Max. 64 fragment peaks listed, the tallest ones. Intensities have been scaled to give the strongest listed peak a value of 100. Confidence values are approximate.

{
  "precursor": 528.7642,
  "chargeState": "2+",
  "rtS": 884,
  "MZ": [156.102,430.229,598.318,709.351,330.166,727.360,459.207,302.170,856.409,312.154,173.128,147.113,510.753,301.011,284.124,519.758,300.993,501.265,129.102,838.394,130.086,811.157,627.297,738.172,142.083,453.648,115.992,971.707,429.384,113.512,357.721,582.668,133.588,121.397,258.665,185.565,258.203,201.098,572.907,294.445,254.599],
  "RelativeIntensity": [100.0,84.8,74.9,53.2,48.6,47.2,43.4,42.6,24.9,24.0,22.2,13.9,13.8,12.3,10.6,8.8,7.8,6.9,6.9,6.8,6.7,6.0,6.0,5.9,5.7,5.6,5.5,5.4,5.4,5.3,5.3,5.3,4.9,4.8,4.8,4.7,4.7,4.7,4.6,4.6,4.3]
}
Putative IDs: {"K[+72.0211]EEPAPGEK": "more likely than not"}
Measured neutral mass: 1055.514 Da
Interpreted peaks:
147.113  y1
430.229  y4
501.265  y5
598.318  y6
727.360  y7
856.409  y8
330.166  b2
459.207  b3
627.297  b5
129.102  y1-H2O
130.086  y1-NH3
709.351  y7-H2O
838.394  y8-H2O
312.154  b2-H2O
173.128  a1
302.170  a2
519.758  precursor-H2O 2+
284.124  internal PGE

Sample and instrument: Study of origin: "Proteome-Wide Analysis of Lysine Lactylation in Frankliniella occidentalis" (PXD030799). Organism: Frankliniella sp. BIOUG14947-G11. Experimental condition: material: whole insect; extract: anti-lactyllysine immunoaffinity enrichment. Digested with trypsin. MS/MS on Q Exactive HF, fragmentation by HCD.